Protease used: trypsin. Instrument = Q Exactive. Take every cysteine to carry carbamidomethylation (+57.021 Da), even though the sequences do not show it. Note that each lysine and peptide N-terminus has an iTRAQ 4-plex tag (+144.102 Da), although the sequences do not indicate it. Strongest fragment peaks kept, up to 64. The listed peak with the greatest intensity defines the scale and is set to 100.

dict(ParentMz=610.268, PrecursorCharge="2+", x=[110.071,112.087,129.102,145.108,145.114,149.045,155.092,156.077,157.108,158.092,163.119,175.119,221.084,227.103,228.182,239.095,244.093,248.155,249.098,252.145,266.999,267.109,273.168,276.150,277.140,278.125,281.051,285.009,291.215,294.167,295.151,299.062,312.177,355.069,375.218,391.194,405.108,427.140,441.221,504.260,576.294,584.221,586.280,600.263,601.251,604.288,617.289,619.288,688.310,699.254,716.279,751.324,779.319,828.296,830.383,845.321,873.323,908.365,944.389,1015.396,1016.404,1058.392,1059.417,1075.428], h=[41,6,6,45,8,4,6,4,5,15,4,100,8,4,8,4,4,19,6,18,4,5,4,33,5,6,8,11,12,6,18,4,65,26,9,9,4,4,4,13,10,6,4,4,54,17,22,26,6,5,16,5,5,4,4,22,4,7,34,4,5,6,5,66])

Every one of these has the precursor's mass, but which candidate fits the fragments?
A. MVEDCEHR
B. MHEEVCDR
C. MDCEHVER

A; MVEDCEHR. b and y ions matched: 13 for A, 3 for B and 3 for C.

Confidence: high
Interpreted peaks: {"110.071": "Imm-H", "112.087": "Imm-R-NH3", "145.108": "tag ion", "157.108": "y1-H2O", "158.092": "y1-NH3", "175.119": "y1", "248.155": "a1", "249.098": "internal EH-H2O", "267.109": "internal EH", "276.150": "b1", "294.167": "y2-H2O", "295.151": "y2-NH3", "312.177": "y2", "375.218": "b2", "405.108": "internal EDC", "427.140": "internal CEH", "441.221": "y3", "504.260": "b3", "584.221": "y4-NH3", "601.251": "y4", "619.288": "b4", "699.254": "y5-NH3", "716.279": "y5", "751.324": "a5", "779.319": "b5", "828.296": "y6-NH3", "845.321": "y6", "908.365": "b6", "944.389": "y7"}